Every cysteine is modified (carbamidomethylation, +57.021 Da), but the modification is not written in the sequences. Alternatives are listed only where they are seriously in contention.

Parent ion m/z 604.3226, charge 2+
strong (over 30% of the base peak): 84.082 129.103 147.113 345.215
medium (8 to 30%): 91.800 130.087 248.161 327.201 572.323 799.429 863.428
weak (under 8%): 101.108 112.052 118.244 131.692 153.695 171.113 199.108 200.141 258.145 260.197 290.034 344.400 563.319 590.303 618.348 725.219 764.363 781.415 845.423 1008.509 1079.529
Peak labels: y1 +K (147.11), y2 +T (248.16), y3 +P (345.22), y6 +SSV (618.35), y10 (1008.51), y11 +A (1079.53), b2 +KA (200.14), b6 (590.30), b8 +SS (764.36), b9 +V (863.43), y1-H2O (129.10), y1-NH3 (130.09), y3-H2O (327.20), b9-CH4SO (799.43), b9-H2O (845.42), a1 (101.11), precursor-CH4SO^2+ (572.32), int. PT-CO (171.11), int. PT (199.11), immonium K-NH3 (84.08)
Match: KAGSM(+15.99)VSSVPTK - almost certain, 99%
Formula: C50H90N14O18S
Mass error: +2.3 ppm
Share of listed intensity explained: 87%
Cleavages seen: 7 of 11
Measured neutral mass: 1206.631 Da
Order not fixed by the main ion series: G3-V6

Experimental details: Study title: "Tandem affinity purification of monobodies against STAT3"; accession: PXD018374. Sample from Homo sapiens. Run on Q Exactive.